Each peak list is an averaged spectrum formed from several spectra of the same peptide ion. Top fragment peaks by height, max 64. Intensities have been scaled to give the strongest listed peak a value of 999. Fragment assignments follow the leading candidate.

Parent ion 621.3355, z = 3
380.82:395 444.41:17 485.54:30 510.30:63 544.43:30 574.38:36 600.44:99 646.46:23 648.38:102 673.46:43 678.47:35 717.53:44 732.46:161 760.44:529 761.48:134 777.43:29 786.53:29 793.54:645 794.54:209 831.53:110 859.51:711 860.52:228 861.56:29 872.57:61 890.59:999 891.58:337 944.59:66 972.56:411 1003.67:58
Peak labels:
  380.82 b7^2
  510.30 b5
  678.47 y6-H2O
  732.46 a7
  760.44 b7
  761.48 b7+i
  793.54 y7
  794.54 y7+i
  831.53 a8
  859.51 b8
  860.52 b8+i
  872.57 y8-H2O
  890.59 y8
  891.58 y8+i
  972.56 b9
  1003.67 y9
Interpretation: ADEHGHLVIPPPPVIDR, probable
Residues the ladder does not order: A1-G5, H6-L7, P11-R17

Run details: Biological source: Zea mays. Peptides were fragmented with HCD. Expect fragment mass errors of up to 0.5 m/z.